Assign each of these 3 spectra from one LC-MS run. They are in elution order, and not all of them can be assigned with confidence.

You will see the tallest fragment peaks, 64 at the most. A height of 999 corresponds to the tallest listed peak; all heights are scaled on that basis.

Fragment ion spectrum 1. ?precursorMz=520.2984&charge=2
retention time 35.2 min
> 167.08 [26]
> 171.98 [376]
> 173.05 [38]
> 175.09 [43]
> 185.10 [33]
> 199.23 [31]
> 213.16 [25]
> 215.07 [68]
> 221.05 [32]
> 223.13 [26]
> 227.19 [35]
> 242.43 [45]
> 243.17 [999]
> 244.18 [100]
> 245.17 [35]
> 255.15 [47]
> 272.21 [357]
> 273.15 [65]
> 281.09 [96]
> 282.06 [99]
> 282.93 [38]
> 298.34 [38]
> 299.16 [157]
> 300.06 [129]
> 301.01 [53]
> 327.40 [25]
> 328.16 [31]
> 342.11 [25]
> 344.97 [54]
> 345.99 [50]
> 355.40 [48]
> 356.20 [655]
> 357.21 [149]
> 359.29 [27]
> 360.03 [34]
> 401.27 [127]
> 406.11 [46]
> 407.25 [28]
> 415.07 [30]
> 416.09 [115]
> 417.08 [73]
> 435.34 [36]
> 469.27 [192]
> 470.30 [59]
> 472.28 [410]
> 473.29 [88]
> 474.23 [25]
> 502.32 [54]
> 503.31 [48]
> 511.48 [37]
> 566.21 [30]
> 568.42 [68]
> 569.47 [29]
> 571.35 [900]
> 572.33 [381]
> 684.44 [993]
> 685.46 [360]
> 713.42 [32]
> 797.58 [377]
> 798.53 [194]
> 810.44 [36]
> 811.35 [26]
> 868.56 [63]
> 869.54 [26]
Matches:
1. (carb)-GAALIVAEPR (0.85)
What each peak is: 243.17 b3 | 684.44 y6 | 571.35 y5 | 356.20 b4 | 472.28 y4 | 572.33 y5 isotope | 797.58 y7 | 171.98 b2 | 685.46 y6 isotope | 272.21 y2 | 798.53 y7 isotope | 469.27 b5 | 357.21 b4 isotope | 401.27 y3 | 473.29 y4 isotope | 215.07 a3 | 568.42 b6 | 868.56 y8 | 255.15 y2-NH3 | 175.09 y1 | 328.16 a4 | 569.47 b6 isotope | 869.54 y8 isotope

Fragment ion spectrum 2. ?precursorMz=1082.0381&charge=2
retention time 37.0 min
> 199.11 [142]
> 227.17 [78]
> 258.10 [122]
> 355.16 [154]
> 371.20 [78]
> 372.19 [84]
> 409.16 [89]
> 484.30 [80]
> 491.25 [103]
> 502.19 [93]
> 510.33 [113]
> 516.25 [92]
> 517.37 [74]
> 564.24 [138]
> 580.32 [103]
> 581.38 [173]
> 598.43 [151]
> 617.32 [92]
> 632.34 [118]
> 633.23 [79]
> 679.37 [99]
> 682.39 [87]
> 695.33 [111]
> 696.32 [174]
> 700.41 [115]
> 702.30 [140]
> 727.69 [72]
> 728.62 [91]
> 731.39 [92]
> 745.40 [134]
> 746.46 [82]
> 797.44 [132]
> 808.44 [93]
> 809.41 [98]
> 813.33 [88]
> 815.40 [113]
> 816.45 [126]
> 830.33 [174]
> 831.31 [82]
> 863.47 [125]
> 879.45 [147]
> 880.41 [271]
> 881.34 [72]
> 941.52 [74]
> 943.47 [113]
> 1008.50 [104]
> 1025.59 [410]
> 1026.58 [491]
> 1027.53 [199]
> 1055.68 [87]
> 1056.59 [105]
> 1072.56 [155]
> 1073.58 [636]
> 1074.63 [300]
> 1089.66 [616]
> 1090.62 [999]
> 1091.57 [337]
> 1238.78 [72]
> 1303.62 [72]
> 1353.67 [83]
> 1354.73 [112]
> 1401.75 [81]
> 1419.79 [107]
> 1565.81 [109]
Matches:
1. ILQENFDNVPIALDTAN(deam)M(ox)K (0.50)
2. LLQENFDNVPIALDTAN(deam)M(ox)K (0.50)
The I/L forms fit the peaks equally well.
What each peak is, assuming the first: 1090.62 y10 | 1025.59 y18++ | 1091.57 y10 isotope | 880.41 y8 | 696.32 y6 | 581.38 b5-NH3 or y5 | 1072.56 y10-H2O | 355.16 b3 | 598.43 b5 | 199.11 a2 | 564.24 y5-NH3 | 745.40 b6 | 863.47 y8-NH3 | 1354.73 b12 | 1565.81 y14 | 1056.59 b9-NH3 | 580.32 b5-H2O | 679.37 y6-NH3 | 809.41 y7 | 409.16 y3 | 746.46 b6 isotope | 1401.75 y13-NH3 | 484.30 b4 | 227.17 b2 | 1303.62 y12 | 881.34 y8 isotope

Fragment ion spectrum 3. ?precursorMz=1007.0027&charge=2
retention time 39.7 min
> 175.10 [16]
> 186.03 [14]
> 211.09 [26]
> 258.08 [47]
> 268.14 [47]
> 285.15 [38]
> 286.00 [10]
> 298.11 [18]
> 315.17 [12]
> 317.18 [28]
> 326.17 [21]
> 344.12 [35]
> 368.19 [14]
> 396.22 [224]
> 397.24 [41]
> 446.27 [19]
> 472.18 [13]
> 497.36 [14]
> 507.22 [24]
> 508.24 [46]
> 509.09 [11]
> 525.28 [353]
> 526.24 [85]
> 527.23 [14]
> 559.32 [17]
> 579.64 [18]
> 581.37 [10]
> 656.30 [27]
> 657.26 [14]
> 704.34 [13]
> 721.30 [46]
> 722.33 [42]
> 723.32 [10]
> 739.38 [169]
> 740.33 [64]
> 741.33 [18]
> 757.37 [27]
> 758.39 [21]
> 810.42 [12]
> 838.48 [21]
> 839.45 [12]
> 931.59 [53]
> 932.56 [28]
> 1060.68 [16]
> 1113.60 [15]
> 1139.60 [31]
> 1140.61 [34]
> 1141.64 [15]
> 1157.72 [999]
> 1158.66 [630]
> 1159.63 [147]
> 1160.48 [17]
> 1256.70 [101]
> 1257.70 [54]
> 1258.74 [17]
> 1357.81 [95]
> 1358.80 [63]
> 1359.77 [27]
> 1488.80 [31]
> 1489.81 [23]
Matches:
1. IN(-nh3)GQEMTVPEGTTILEAAR (0.65)
What each peak is: 1157.72 y11 | 1158.66 y11 isotope | 525.28 b5 | 396.22 b4 | 739.38 b7-H2O | 1256.70 y12 | 1357.81 y13 | 526.24 b5 isotope | 1358.80 y13 isotope | 1257.70 y12 isotope | 931.59 y9 | 268.14 b3 | 508.24 b5-NH3 | 397.24 b4 isotope | 1140.61 y11-NH3 | 1488.80 y14 | 317.18 y3 | 932.56 y9 isotope | 757.37 b7 | 656.30 b6 | 211.09 b2 | 507.22 b5-H2O | 1489.81 y14 isotope | 838.48 b8-H2O | 446.27 y4 | 559.32 y5 | 1141.64 y11-NH3 isotope | 657.26 b6 isotope | 509.09 b5-NH3 isotope

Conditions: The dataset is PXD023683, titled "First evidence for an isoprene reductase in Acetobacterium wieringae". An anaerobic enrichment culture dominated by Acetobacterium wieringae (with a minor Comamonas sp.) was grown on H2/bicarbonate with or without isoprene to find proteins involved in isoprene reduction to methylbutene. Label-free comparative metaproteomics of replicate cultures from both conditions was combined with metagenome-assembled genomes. Sample details: organism: enrichment culture (Acetobacterium wieringae and Comamonas sp.); material: cells; medium: H2/bicarbonate minimal medium; treatment: no isoprene; time: 10 days. Digested with trypsin. Recorded with HCD fragmentation (instrument: Orbitrap Fusion Lumos). Low-resolution MS/MS; allow 0.5 m/z on fragment masses.